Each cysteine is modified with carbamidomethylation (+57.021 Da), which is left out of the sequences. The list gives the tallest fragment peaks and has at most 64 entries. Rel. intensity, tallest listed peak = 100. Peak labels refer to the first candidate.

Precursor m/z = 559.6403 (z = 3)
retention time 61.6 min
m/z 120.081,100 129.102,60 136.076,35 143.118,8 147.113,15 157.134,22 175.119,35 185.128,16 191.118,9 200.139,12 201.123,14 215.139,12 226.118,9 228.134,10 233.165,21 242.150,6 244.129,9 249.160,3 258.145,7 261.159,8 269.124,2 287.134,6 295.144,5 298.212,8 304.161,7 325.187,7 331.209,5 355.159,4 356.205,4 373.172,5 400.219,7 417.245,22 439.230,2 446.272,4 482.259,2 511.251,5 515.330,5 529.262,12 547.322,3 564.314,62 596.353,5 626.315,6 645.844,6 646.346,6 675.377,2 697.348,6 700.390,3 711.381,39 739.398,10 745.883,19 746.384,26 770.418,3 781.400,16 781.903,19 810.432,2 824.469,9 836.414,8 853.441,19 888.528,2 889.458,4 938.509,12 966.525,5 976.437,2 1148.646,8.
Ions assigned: immonium F = 120.081 | a2 = 129.102 | y1 = 175.119 | int LN-CO = 200.139 | int LN = 228.134 | int LF-CO = 233.165 | a3 = 244.129 | int KE = 258.145 | int LF = 261.159 | y2-NH3 = 287.134 | int FF = 295.144 | y2 = 304.161 | int PLN = 325.187 | int DKE-H2O = 355.159 | int DKE = 373.172 | b4 = 400.219 | y3 = 417.245 | b5-H2O = 511.251 | b5 = 529.262 | y4 = 564.314 | b6 = 626.315 | y5 = 711.381 | b7 = 739.398 | y6 = 824.469 | b8-NH3 = 836.414 | b8 = 853.441 | y7 = 938.509 | b9 = 966.525 | y9 = 1148.646
Putative IDs:
1) GVDKEPLNLFFIER [very strong]
Theoretical neutral mass: 1675.8934 Da
Precursor error: +3.4 ppm
Matched intensity: 63%
Bonds covered: 10 of 13
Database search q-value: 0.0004
Taxon: Capra hircus
Order taken from the database: G1-K4

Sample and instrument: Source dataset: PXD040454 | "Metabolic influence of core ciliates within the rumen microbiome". Sample organism: Capra hircus. Sample details: material: rumen fluid. Protease for the digest: trypsin. The instrument was Q Exactive HF.